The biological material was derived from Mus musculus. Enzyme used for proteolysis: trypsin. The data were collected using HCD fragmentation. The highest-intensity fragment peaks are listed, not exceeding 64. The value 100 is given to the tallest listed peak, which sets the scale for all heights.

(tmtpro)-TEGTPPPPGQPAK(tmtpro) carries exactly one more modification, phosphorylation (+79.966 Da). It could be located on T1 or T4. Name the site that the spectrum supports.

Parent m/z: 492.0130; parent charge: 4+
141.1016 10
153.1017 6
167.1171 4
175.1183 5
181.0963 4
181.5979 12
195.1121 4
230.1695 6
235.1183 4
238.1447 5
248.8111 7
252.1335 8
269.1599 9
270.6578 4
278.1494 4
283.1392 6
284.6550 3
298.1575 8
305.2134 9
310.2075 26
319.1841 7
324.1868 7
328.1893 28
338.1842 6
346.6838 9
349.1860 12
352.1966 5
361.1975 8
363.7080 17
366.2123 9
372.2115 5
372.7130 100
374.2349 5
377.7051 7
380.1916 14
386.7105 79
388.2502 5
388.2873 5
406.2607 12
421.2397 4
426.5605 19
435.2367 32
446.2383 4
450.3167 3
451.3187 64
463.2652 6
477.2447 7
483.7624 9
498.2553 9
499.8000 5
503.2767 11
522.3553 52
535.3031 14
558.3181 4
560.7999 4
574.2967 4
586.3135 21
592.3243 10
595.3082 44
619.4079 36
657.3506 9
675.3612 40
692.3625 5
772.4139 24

The modified site is T4, giving (tmtpro)-TEGT(ph)PPPPGQPAK(tmtpro). The signal assigned to b1 at 406.2607, b2 at 535.3031 and b3 at 592.3243 is compatible with T4 and not with T1.

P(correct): 0.99
Interpreted peaks: 252.1335 int. PPG | 283.1392 int. PGQ | 305.2134 tag ion | 310.2075 y3++ | 349.1860 int. PPPG | 374.2349 y4++ | 380.1916 int. PPGQ | 406.2607 b1 | 446.2383 int. PPPPG | 451.3187 y1 | 477.2447 int. PPPGQ | 499.8000 y7++ | 522.3553 y2 | 535.3031 b2 | 574.2967 int. PPPPGQ | 592.3243 b3 | 619.4079 y3 | 675.3612 b4-H3PO4 | 772.4139 b5-H3PO4